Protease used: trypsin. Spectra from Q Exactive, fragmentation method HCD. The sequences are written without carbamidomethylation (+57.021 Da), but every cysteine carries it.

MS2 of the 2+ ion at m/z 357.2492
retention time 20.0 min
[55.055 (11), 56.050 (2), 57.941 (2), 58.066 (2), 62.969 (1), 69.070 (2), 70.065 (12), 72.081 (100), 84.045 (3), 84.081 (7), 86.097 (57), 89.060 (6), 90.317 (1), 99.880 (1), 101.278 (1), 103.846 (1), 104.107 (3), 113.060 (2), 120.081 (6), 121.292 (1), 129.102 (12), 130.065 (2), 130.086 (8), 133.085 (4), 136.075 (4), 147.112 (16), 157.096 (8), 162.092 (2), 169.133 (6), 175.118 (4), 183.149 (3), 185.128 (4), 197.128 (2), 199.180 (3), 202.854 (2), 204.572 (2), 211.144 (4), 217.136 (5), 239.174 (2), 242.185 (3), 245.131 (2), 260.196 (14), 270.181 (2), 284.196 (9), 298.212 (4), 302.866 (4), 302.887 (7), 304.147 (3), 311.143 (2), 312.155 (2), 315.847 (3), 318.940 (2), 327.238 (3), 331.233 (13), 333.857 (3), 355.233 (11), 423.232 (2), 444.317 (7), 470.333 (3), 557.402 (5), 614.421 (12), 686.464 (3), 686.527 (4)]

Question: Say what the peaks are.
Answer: imm V at 72.081 | imm K-NH3 at 84.081 | imm L/I at 86.097 | a2 at 129.102 | y1-NH3 at 130.086 | y1 at 147.112 | b2 at 157.096 | IA internal at 185.128 | a3 at 242.185 | y2 at 260.196 | b3 at 270.181 | GLI internal at 284.196 | LIA internal at 298.212 | y3 at 331.233 | GLIA internal at 355.233 | y4 at 444.317 | y5 at 557.402 | y6 at 614.421

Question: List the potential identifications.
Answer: VGLIALK, probability 99%

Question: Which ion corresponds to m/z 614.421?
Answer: That's y6 at m/z 614.421, in other words the last 6 residues (GLIALK), charge 1+.

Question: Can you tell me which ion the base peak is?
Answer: m/z 72.081: imm V, the immonium ion of valine.

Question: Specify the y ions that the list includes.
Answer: y1, y2, y3, y4, y5 and y6.

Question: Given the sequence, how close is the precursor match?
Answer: The calculated m/z is 357.2496, so the error is -1.2 ppm.